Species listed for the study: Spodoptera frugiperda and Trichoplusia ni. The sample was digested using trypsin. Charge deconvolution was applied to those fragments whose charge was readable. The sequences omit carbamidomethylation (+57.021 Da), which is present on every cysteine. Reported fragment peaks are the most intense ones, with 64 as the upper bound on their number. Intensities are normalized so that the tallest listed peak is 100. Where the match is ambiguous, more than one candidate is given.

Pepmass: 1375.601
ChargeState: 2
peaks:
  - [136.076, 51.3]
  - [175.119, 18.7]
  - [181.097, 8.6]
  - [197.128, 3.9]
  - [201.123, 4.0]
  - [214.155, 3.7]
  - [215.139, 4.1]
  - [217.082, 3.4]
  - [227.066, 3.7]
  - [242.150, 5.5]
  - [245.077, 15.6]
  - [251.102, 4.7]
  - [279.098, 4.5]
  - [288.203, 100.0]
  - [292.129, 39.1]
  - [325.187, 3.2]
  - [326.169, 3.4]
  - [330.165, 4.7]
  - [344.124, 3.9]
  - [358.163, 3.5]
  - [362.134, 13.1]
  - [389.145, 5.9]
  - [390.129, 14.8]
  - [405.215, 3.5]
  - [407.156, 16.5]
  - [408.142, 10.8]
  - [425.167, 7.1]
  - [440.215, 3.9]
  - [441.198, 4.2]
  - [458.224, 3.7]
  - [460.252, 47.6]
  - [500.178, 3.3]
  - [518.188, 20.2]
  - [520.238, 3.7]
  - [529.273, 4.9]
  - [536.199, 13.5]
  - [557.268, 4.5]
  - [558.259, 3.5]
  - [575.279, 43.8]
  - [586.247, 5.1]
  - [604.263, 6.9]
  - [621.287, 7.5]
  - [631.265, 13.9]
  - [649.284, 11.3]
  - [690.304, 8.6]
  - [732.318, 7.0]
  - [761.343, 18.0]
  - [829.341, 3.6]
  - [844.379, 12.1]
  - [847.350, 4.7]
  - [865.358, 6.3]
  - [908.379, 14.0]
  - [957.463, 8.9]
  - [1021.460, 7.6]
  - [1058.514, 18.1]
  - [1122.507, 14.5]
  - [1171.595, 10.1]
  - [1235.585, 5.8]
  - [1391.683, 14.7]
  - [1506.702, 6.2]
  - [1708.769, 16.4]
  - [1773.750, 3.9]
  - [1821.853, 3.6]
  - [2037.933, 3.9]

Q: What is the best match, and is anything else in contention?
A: EDYQLTDISDDGYLTLM(+15.99)ADN(+0.98)GDLR
P(correct): 0.99

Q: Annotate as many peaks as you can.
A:
  288.203 y2
  136.076 Y immonium
  460.252 y4
  575.279 y5
  292.129 int(YQ)
  518.188 b4-H2O
  175.119 y1
  1058.514 y10-CH4SO
  761.343 y7
  407.156 int(DYQ)
  1708.769 y16-CH4SO
  245.077 b2
  390.129 b3-H2O
  1391.683 y13-CH4SO
  1122.507 y10
  908.379 y8
  536.199 b4
  844.379 y8-CH4SO
  649.284 b5
  408.142 b3
  1171.595 y11-CH4SO
  957.463 y9-CH4SO
  690.304 y6
  1021.460 y9
  621.287 a5
  732.318 b6-H2O
  865.358 b7
  1506.702 y14-CH4SO
  1235.585 y11
  242.150 int(QL)
  330.165 int(LTD)
  251.102 int(DY-CO)
  847.350 b7-H2O
  557.268 y5-H2O
  279.098 int(DY)
  215.139 int(LT)
  201.123 int(IS)
  197.128 int(LT-H2O)
  2037.933 y19-CH4SO
  214.155 int(QL-CO)
  458.224 int(QLTD)
  227.066 b2-H2O
  520.238 int(DYQL)
  1821.853 y17-CH4SO
  405.215 int(YQL)
  217.082 a2

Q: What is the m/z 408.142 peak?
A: m/z 408.142 is b3: the first 3 residues (EDY), charge 1+.